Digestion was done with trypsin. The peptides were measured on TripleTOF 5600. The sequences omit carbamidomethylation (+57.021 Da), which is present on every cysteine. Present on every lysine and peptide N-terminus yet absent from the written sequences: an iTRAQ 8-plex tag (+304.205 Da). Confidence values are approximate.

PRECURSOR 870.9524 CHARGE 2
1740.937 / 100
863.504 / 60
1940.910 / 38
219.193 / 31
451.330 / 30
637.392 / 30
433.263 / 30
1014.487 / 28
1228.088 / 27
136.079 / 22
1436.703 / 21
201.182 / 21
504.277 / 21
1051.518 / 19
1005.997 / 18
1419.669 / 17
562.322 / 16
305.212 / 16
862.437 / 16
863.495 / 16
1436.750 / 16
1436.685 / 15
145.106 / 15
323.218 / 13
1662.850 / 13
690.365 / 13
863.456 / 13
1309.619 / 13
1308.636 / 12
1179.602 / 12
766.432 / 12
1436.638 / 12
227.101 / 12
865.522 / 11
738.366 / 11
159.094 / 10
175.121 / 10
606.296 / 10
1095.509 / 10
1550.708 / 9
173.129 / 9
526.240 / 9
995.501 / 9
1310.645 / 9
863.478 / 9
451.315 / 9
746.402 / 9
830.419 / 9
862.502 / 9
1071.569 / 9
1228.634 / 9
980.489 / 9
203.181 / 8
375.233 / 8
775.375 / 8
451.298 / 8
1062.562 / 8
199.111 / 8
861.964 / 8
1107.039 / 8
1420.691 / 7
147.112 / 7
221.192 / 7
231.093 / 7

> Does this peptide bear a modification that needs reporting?
The answer is no.

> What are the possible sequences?
QEQASFIEEISR
P(correct): 99%

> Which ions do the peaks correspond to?
175.121 -> y1, 375.233 -> y3, 504.277 -> y4, 746.402 -> y6, 980.489 -> y8, 1179.602 -> y10, 1308.636 -> y11, 433.263 -> b1, 562.322 -> b2, 690.365 -> b3, 995.501 -> b6, 830.419 -> b5-H2O, 861.964 -> prec-H2O++, 862.437 -> prec-NH3++, 305.212 -> intact tag

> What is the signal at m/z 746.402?
The ion y6 accounts for m/z 746.402: the last 6 residues (IEEISR), charge 1+.

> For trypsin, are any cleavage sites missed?
No site was missed.

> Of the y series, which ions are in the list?
y1, y3, y4, y6, y8, y10 and y11.

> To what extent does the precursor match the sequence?
Calculated m/z: 870.9571; error: -5.4 ppm.